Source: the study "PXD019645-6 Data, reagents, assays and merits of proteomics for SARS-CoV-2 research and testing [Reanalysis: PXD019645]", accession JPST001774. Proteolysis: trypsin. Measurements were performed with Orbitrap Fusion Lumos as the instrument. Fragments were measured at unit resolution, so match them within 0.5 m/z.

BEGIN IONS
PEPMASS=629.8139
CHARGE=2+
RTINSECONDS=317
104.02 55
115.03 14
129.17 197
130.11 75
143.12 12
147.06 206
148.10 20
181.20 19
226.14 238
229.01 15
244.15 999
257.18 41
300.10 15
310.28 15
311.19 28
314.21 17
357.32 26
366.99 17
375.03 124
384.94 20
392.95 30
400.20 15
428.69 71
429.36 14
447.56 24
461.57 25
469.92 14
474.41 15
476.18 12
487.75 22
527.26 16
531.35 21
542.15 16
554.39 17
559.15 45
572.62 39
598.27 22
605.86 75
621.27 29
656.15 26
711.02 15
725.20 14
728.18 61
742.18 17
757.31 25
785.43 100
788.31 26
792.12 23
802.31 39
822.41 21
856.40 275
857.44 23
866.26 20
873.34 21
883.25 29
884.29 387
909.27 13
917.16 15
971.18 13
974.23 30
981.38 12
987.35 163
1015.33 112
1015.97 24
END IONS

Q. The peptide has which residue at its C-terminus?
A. Lysine (K).

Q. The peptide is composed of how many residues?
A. The peptide has 13 residues.

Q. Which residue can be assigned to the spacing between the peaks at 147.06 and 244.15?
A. That is a gap of 97.09, so it matches proline (P) (residue mass 97.05).

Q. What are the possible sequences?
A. GGGIGDRDGVMPK (confident, 99%)

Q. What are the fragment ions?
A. y1 (147.06), y2 (244.15), y3 (375.03), y5 (531.35), y7 (802.31), y9 (974.23), y9++ (487.75), b8 (728.18), b9 (785.43), b10 (884.29), b11 (1015.33), y1-H2O (129.17), y2-H2O (226.14), a4 (257.18), a9 (757.31), a10 (856.40), a11 (987.35), M immonium (104.02)